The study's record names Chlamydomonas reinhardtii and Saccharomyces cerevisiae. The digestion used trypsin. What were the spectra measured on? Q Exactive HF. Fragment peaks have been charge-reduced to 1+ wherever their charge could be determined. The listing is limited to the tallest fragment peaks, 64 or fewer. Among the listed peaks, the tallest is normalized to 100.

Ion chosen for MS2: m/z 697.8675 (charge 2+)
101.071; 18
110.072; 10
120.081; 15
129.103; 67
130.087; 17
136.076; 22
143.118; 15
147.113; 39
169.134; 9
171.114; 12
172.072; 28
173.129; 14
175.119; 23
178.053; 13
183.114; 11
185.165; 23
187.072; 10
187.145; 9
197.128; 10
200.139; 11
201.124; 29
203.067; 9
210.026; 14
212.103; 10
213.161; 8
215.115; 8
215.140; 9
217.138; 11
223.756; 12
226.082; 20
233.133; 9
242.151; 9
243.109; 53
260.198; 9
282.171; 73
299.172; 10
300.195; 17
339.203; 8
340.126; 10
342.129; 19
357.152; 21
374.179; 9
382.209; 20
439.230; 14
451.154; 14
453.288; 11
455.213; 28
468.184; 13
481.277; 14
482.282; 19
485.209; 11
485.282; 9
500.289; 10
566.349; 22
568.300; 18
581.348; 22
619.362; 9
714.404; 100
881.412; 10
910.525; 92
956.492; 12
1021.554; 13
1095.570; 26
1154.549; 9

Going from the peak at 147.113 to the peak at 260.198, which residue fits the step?
The match is leucine or isoleucine (L/I): gap 113.085, residue mass 113.084.

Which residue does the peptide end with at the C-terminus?
K = lysine.

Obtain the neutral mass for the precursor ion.
A neutral mass of 1393.720 Da follows from (m/z − 1.00728) × 2.

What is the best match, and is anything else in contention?
NGANQPVPEDLIK - 0.99

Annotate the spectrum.
- 101.07: Q immonium
- 129.10: y1-H2O
- 130.09: y1-NH3
- 147.11: y1
- 172.07: b2
- 215.12: a3
- 226.08: b3-NH3
- 243.11: b3
- 260.20: y2
- 340.13: b4-NH3
- 342.13: internal-PED
- 357.15: b4
- 439.23: internal-NQPV
- 455.21: internal-PEDL
- 468.18: b5-NH3
- 485.21: b5
- 568.30: y10-NH3++
- 714.40: y6
- 910.53: y8
- 1021.55: y9-NH3

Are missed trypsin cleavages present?
Missed cleavages: none.